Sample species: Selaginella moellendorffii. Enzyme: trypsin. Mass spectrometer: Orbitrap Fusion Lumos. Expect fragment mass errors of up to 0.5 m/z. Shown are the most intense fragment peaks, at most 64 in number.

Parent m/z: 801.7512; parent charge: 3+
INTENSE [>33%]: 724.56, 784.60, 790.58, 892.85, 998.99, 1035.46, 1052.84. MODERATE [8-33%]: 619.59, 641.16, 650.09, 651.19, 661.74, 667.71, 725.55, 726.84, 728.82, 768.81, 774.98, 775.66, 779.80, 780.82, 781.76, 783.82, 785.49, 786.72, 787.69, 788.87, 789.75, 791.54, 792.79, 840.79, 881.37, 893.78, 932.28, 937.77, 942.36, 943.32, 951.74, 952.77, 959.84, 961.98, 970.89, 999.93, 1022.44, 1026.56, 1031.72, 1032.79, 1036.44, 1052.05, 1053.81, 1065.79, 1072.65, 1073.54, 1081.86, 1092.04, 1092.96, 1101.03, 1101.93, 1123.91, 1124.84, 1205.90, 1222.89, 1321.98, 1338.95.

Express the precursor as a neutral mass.
2402.232 Da, found by subtracting 1.00728 from the m/z and multiplying the difference by 3.

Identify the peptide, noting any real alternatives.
{"NKPQDAINALNTATNIFLEMGK": 0.99}

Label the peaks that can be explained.
641.16 (b12++); 724.56 (y6); 725.55 (y6 isotope); 840.79 (b16++); 951.74 (y8); 952.77 (b9); 970.89 (b18++); 1035.46 (b19++); 1052.84 (y9); 1053.81 (y9 isotope); 1065.79 (b10); 1101.03 (b20++); 1123.91 (y10); 1124.84 (y10 isotope); 1338.95 (y12)

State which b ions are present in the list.
b9, b10, b12, b16, b18, b19 and b20.

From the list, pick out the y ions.
y6, y8, y9, y10 and y12.